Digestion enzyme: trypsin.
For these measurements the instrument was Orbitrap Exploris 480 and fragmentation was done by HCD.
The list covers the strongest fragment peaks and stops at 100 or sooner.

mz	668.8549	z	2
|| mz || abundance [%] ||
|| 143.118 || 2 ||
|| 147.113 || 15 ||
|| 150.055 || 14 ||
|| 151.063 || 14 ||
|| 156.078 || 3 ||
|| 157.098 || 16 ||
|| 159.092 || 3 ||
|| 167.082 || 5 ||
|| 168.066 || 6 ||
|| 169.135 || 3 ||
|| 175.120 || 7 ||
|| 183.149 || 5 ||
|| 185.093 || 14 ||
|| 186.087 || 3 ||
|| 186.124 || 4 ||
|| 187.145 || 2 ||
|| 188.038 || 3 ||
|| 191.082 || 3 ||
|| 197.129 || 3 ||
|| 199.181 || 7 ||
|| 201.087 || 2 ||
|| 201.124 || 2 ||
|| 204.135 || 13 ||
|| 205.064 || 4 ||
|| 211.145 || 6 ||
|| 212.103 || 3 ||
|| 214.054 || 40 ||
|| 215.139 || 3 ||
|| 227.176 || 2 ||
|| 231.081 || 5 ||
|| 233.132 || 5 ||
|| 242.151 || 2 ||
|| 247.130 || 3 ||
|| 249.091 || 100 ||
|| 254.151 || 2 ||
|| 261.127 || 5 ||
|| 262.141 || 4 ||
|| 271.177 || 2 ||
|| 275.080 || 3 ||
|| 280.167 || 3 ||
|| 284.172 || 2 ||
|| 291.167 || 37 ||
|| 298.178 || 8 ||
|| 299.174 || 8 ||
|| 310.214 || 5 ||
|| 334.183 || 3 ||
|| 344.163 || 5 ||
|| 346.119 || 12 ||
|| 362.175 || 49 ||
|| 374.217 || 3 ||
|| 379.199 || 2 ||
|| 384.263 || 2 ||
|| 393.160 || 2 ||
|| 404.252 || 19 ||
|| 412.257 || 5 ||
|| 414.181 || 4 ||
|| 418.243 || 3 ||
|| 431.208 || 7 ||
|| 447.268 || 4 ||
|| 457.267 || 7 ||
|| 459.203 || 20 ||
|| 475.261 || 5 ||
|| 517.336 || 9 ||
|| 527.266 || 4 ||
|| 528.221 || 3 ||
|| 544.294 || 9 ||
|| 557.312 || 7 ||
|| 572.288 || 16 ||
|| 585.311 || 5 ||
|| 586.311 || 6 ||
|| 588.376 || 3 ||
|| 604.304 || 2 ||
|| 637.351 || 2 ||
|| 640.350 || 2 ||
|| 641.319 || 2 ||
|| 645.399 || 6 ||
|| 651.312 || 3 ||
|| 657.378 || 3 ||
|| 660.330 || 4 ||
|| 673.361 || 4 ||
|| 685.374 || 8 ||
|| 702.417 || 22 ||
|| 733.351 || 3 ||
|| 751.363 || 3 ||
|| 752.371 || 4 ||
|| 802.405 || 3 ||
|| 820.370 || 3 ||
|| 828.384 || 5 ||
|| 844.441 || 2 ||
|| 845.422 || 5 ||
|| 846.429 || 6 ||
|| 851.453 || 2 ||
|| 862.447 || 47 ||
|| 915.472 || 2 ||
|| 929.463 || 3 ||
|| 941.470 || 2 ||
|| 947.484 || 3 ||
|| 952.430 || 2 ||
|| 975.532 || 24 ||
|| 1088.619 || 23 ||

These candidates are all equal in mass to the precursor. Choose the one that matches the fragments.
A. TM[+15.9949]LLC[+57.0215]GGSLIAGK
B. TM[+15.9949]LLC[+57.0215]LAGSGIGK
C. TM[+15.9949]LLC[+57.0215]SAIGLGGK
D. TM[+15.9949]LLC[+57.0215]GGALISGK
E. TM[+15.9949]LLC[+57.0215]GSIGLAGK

(D)

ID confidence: near certain, 99%
Interpreted peaks:
m/z 147.113: y1
m/z 185.093: b2-CH4SO
m/z 186.087: internal GGA
m/z 186.124: y2-H2O
m/z 199.181: internal LL-CO
m/z 201.124: internal IS
m/z 204.135: y2
m/z 227.176: internal LL
m/z 231.081: b2-H2O
m/z 233.132: internal M[+15.9949]L-CO
m/z 242.151: internal GAL
m/z 249.091: b2
m/z 261.127: internal M[+15.9949]L
m/z 275.080: internal C[+57.0215]GG
m/z 291.167: y3
m/z 298.178: b3-CH4SO
m/z 299.174: internal GGAL
m/z 334.183: a3
m/z 344.163: b3-H2O
m/z 346.119: internal C[+57.0215]GGA
m/z 362.175: b3
m/z 404.252: y4
m/z 447.268: a4
m/z 475.261: b4
m/z 517.336: y5
m/z 588.376: y6
m/z 645.399: y7
m/z 702.417: y8
m/z 820.370: b8
m/z 844.441: y9-H2O
m/z 845.422: y9-NH3
m/z 862.447: y9
m/z 975.532: y10
m/z 1088.619: y11